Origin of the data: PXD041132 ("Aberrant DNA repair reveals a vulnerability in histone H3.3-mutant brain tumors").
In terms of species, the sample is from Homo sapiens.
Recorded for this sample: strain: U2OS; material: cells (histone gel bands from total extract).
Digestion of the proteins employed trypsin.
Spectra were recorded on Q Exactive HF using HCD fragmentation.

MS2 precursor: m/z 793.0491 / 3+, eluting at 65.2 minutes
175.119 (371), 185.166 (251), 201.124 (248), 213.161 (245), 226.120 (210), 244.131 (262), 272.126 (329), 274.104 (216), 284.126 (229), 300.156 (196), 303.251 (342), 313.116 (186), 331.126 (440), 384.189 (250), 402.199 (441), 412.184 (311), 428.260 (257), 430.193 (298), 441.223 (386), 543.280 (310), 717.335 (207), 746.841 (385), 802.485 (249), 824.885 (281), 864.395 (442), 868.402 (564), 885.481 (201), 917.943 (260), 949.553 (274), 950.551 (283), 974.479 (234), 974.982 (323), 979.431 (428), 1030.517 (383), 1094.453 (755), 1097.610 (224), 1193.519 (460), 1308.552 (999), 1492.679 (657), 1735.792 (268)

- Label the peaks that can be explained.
  175.119	y1
185.166	VI-CO internal
213.161	VI internal
226.120	VSG-H2O internal
244.131	VSG internal
272.126	DGV internal
274.104	b3
300.156	K[+56.0262]D internal
313.116	b4-H2O
331.126	b4
402.199	a5
412.184	b5-H2O
430.193	b5
441.223	y3
543.280	b6
717.335	y5
746.841	y11++
824.885	y13++
864.395	y6
868.402	y14++
885.481	b10
917.943	y15++
974.479	y16++
974.982	y16++ iso1
979.431	y7
1094.453	y8
1193.519	y9
1308.552	y10
1492.679	y11
1735.792	y14

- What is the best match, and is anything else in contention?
  * SADGVIVSGVK[+56.0262]DVDDFFEHER 0.90